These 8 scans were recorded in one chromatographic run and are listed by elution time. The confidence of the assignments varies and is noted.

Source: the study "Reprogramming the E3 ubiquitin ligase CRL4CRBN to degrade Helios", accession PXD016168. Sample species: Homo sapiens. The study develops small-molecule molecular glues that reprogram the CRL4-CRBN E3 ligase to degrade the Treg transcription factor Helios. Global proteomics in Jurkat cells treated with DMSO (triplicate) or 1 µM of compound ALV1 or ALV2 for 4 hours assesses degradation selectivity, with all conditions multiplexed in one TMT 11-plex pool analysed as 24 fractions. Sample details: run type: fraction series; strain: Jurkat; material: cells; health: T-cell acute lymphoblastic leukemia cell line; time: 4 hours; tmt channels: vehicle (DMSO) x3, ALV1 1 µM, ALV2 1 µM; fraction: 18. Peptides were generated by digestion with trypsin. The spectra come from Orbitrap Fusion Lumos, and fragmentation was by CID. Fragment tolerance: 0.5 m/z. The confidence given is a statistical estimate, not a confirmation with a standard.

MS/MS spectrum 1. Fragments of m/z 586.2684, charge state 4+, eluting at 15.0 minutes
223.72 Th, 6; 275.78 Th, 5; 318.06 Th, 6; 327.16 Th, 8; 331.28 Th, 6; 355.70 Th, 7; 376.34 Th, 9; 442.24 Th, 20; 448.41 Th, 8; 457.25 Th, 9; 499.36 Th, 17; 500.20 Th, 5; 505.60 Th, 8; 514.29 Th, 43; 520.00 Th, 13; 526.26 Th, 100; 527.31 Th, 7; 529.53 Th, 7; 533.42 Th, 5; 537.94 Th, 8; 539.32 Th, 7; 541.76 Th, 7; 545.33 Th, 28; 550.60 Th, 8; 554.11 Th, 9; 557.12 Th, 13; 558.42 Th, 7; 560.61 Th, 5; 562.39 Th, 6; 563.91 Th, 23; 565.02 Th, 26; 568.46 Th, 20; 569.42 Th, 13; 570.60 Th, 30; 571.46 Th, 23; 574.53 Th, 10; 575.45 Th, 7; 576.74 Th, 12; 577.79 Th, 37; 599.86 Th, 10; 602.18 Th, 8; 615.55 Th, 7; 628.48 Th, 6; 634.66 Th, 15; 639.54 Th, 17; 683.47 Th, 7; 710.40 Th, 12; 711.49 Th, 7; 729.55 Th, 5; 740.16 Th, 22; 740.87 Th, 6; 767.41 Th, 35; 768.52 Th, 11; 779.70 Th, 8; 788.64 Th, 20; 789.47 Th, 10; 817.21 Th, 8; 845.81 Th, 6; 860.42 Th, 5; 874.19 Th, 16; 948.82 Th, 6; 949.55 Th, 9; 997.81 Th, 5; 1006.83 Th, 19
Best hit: [TMT6plex]-PDGPGGGPGGSHMGGNYGDDRR
Assignment confidence: confident, 99%
Formula: C92[13C]4H145N32[15N]O34S; Calculated monoisotopic mass: 2341.0457 Da; From protein: RNA-binding protein FUS (FUS, P35637); Residues: 452-473; Organism: Homo sapiens; Precursor neutral mass: 2341.044 Da
Annotated peaks: 331.28 y2, 223.72 y3^2, 448.41 y7^2, 639.54 y11^2, 740.16 y14^2, 788.64 y15^2, 526.26 y15^3, 817.21 y16^2, 874.19 y18^2, 634.66 y20^3, 327.16 b1, 442.24 b2, 499.36 b3, 710.40 b6, 767.41 b7, 533.42 b11^2, 1006.83 b20^2, 500.20 b3+i, 768.52 b7+i

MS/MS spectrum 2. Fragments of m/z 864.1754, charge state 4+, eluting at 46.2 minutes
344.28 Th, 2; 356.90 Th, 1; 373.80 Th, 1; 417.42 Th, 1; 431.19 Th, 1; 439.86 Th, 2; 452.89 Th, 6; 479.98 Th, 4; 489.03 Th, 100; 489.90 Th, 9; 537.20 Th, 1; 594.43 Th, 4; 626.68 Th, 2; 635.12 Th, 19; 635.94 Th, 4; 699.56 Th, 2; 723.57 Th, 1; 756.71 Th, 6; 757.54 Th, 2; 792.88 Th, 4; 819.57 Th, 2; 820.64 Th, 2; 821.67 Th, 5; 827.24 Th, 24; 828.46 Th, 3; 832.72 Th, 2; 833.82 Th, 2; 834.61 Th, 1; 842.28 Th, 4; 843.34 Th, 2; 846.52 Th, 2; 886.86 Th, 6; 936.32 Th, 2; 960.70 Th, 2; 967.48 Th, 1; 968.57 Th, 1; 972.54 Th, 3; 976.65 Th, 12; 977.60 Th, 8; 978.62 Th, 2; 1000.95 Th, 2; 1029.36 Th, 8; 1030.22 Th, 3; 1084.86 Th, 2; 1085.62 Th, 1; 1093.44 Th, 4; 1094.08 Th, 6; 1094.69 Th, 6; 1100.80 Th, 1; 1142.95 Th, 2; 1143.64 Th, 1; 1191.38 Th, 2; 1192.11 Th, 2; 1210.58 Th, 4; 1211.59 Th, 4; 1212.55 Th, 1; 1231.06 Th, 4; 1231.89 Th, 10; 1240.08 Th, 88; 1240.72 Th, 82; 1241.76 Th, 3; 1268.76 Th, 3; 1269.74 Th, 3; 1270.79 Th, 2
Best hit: [TMT6plex]-RPQYSNPPVQGEVMEGADNQGAGEQ[Deamidated]GRPVR
Assignment confidence: doubtful, 30%
Could also be: [TMT6plex]-RPQYSN[Deamidated]PPVQGEVMEGADNQGAGEQGRPVR, doubtful, 20%; [TMT6plex]-RPQYSNPPVQGEVMEGADN[Deamidated]QGAGEQGRPVR, doubtful, 20%; [TMT6plex]-RPQYSNPPVQGEVMEGADNQ[Deamidated]GAGEQGRPVR, doubtful, 15%
The site of the modification is ambiguous.
From protein: Y-box-binding protein 1 (YBX1, P67809); Residues: 205-234; Organism: Homo sapiens; Precursor neutral mass: 3452.672 Da
Annotated peaks (first sequence): 842.28 y7, 886.86 y17^2, 1142.95 y22^2, 1240.08 y24^2, 827.24 y24^3, 1268.76 b9, 635.12 b9^2, 1231.89 y24-NH3^2, 594.43 b3-NH3, 843.34 y7+i

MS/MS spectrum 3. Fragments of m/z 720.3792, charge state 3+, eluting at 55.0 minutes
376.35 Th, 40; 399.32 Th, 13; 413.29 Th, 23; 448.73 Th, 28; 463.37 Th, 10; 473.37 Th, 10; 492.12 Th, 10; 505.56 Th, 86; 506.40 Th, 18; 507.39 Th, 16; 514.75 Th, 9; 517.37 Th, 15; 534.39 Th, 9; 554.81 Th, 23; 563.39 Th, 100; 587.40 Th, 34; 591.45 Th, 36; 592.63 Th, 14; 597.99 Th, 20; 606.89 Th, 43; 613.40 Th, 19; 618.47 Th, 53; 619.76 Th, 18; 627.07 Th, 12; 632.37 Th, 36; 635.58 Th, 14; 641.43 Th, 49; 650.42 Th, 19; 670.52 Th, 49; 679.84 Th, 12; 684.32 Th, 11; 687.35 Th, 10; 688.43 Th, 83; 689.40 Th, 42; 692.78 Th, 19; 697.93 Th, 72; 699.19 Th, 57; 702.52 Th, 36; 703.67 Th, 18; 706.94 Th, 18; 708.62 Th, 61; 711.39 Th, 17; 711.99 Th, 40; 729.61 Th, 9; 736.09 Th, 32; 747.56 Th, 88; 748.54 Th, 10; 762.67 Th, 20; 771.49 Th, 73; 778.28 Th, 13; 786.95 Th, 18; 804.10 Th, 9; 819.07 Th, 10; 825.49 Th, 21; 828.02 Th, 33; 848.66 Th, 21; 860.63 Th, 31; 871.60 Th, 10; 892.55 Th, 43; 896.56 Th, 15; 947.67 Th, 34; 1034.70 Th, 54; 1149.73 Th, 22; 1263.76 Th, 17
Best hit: [TMT6plex]-EVETHAN[Deamidated]NSSIELEK[TMT6plex]
Assignment confidence: tentative, 55%
Could also be: [TMT6plex]-EVETHANN[Deamidated]SSIELEK[TMT6plex], tentative, 40%
The site of the modification is ambiguous.
From protein: Serine/threonine-protein kinase TAO3 (TAOK3, Q9H2K8); Residues: 496-510; Organism: Homo sapiens; Precursor neutral mass: 2158.116 Da
Annotated peaks (first sequence): 376.35 y1, 618.47 y3, 747.56 y4, 860.63 y5, 947.67 y6, 1034.70 y7, 1263.76 y9, 632.37 y9^2, 786.95 y12^2, 587.40 b3, 688.43 b4, 825.49 b5, 413.29 b5^2, 896.56 b6, 448.73 b6^2, 563.39 b8^2, 606.89 b9^2, 650.42 b10^2, 706.94 b11^2, 771.49 b12^2, 828.02 b13^2, 892.55 b14^2, 597.99 b9-H2O^2, 641.43 b10-H2O^2, 762.67 b12-H2O^2, 819.07 b13-H2O^2, 689.40 b4+i, 748.54 y4+i

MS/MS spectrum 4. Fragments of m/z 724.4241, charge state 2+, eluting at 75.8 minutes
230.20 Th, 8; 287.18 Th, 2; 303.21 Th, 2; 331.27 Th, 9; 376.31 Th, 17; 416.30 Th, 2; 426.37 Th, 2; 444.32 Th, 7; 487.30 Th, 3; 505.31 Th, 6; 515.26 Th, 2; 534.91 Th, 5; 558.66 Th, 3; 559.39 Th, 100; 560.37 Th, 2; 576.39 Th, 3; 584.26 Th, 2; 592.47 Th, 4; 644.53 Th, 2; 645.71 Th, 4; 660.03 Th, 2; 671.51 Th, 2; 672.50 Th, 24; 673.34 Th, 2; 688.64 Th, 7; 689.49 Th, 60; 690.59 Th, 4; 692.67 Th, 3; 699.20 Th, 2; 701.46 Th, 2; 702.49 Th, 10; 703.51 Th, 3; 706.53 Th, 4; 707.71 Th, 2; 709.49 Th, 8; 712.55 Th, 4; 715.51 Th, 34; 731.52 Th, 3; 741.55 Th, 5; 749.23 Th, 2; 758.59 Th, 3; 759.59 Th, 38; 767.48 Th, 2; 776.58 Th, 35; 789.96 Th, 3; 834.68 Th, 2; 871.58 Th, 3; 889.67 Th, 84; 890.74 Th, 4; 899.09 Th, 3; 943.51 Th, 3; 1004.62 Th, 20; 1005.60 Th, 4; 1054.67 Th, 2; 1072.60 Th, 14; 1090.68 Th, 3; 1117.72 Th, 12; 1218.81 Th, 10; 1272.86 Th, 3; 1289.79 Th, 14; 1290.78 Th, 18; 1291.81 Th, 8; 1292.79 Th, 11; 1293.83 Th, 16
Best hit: [TMT6plex]-TLDLSPSEK[TMT6plex]
Assignment confidence: confident, 99%
Formula: C58[13C]8H112N12[15N]2O21; Calculated monoisotopic mass: 1446.8336 Da; From protein: Spindlin interactor and repressor of chromatin-binding protein (SPINDOC, Q9BUA3); Residues: 117-125; Organism: Homo sapiens; Precursor neutral mass: 1446.834 Da
Annotated peaks: 376.31 y1, 505.31 y2, 592.47 y3, 689.49 y4, 776.58 y5, 889.67 y6, 1004.62 y7, 1117.72 y8, 331.27 b1, 444.32 b2, 559.39 b3, 672.50 b4, 759.59 b5, 943.51 b7, 1072.60 b8, 487.30 y2-H2O, 671.51 y4-H2O, 871.58 y6-H2O, 426.37 b2-H2O, 741.55 b5-H2O, 1054.67 b8-H2O, 303.21 a1, 416.30 a2, 644.53 a4, 731.52 a5, 715.51 precursor-H2O^2, 560.37 b3+i, 673.34 b4+i, 690.59 y4+i, 890.74 y6+i, 1005.60 y7+i

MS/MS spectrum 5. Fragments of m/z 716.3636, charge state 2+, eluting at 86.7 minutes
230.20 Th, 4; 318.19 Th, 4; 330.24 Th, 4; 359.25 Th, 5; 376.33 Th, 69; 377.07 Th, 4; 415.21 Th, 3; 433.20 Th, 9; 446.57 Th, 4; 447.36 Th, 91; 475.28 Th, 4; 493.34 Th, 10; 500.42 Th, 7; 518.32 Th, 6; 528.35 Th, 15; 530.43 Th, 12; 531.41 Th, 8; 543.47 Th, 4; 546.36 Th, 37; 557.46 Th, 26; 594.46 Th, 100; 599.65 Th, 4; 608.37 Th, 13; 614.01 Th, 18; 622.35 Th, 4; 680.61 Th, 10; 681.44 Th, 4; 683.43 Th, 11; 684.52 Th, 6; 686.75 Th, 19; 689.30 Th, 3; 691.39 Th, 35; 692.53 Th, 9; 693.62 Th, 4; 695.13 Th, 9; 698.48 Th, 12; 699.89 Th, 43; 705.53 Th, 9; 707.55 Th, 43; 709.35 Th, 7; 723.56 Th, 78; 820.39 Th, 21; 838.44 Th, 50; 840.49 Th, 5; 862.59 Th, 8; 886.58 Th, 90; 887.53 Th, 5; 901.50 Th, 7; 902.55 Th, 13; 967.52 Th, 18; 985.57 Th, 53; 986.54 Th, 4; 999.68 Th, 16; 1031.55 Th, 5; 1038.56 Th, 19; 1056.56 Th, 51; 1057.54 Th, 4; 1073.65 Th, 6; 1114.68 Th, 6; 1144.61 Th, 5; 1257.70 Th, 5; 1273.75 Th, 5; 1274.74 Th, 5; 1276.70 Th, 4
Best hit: TDTDLYEFAK[TMT6plex]
Assignment confidence: confident, 99%
Formula: C62[13C]4H99N12[15N]O22; Calculated monoisotopic mass: 1430.7132 Da; From protein: Peptidylprolyl isomerase domain and WD repeat-containing protein 1 (PPWD1, Q96BP3); Residues: 269-278; Organism: Homo sapiens; Precursor neutral mass: 1430.713 Da
Annotated peaks: 376.33 y1, 447.36 y2, 594.46 y3, 723.56 y4, 886.58 y5, 999.68 y6, 500.42 y6^2, 1114.68 y7, 608.37 y8^2, 318.19 b3, 433.20 b4, 546.36 b5, 709.35 b6, 838.44 b7, 985.57 b8, 1056.56 b9, 359.25 y1-NH3, 705.53 y4-H2O, 415.21 b4-H2O, 528.35 b5-H2O, 691.39 b6-H2O, 820.39 b7-H2O, 967.52 b8-H2O, 1038.56 b9-H2O, 518.32 a5, 707.55 precursor-H2O^2, 692.53 b6-H2O+i, 887.53 y5+i, 986.54 b8+i, 1057.54 b9+i

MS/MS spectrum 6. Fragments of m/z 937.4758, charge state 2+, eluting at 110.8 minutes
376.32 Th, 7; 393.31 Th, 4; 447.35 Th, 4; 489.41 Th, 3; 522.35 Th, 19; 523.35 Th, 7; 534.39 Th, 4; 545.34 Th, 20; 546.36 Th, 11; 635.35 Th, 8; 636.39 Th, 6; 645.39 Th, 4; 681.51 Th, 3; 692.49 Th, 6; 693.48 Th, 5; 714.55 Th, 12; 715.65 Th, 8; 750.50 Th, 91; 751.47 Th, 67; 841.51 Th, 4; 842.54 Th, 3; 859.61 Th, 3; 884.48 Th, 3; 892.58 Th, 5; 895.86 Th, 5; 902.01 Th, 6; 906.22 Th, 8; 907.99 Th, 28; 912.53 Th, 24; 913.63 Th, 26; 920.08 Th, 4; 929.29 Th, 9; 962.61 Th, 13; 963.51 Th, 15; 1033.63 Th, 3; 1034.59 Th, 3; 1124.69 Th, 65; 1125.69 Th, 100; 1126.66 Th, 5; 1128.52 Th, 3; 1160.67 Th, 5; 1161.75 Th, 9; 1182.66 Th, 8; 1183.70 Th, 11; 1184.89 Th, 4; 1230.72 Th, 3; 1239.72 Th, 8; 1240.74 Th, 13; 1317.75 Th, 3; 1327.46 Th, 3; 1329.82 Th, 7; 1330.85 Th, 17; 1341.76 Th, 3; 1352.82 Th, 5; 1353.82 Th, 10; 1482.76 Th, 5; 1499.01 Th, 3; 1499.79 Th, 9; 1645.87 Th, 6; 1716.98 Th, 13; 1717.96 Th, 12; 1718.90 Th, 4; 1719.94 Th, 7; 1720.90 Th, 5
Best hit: [TMT6plex]-YQ[Deamidated]IDPDAC[Carbamidomethyl]FSAK[TMT6plex]
Assignment confidence: confident, 99%
Formula: C78[13C]8H130N16[15N]2O26S; Calculated monoisotopic mass: 1872.9333 Da; From protein: Non-selective voltage-gated ion channel VDAC1 (VDAC1, P21796); Residues: 225-236; Organism: Homo sapiens; Precursor neutral mass: 1872.937 Da
Annotated peaks: 376.32 y1, 447.35 y2, 534.39 y3, 681.51 y4, 841.51 y5, 912.53 y6, 1124.69 y8, 1239.72 y9, 1352.82 y10, 393.31 b1, 522.35 b2, 635.35 b3, 750.50 b4, 962.61 b6, 1033.63 b7, 523.35 b2+i, 842.54 y5+i

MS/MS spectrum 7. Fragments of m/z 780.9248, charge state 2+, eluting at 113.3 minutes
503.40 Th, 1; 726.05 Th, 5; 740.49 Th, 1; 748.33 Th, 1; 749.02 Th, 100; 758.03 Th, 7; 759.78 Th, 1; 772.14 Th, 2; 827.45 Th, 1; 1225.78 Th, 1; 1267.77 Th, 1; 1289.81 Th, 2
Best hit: [TMT6plex]-PM[Oxidation]FIVNT[Formyl]NVPR
Assignment confidence: doubtful, 35%
Precursor neutral mass: 1559.835 Da
Annotated peaks: 1289.81 b9, 772.14 precursor-H2O^2

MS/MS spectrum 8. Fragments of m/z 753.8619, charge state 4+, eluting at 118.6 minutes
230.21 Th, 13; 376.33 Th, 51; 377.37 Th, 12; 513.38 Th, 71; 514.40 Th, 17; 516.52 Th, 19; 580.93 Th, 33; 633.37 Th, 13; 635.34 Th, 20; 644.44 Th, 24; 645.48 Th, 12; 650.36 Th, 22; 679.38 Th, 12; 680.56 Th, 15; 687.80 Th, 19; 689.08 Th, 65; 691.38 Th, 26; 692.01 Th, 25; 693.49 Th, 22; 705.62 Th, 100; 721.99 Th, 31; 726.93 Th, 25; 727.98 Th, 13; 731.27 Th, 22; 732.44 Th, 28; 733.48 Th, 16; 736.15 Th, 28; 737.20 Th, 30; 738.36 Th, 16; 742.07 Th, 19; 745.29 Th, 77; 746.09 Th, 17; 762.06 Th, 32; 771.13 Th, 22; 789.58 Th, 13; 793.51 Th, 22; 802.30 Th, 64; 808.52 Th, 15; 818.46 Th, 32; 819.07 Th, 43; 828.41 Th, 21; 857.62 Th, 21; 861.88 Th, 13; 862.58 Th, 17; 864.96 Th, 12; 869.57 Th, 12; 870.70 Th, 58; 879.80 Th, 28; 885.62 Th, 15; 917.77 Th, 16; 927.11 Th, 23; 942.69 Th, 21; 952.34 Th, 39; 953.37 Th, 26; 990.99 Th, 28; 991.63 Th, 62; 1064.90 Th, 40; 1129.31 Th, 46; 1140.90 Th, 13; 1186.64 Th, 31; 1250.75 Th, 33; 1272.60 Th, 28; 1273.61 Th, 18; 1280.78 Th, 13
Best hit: [TMT6plex]-GVC[Carbamidomethyl]SVGC[Carbamidomethyl]C[Carbamidomethyl]YHLLSEEFENQHK[TMT6plex] with an M+1 precursor
Assignment confidence: confident, 99%
Formula: C123[13C]8H201N33[15N]2O40S3; Calculated monoisotopic mass: 3010.4141 Da; From protein: Probable methyltransferase-like protein 25 (METTL25, Q8N6Q8); Residues: 406-426; Organism: Homo sapiens; Precursor neutral mass: 3011.418 Da (M+1 peak)
Annotated peaks: 376.33 y1, 513.38 y2, 516.52 y6^2, 689.08 y9^2, 745.29 y10^2, 802.30 y11^2, 870.70 y12^2, 952.34 y13^2, 635.34 y13^3, 742.07 y15^3, 1140.90 y16^2, 633.37 b4, 732.44 b5, 789.58 b6, 1272.60 b9, 705.62 b10^2, 762.06 b11^2, 818.46 b12^2, 990.99 b15^2, 1064.90 b16^2, 1129.31 b17^2, 580.93 y12^3 or y7^2, 377.37 y1+i, 514.40 y2+i, 733.48 b5+i, 1273.61 b9+i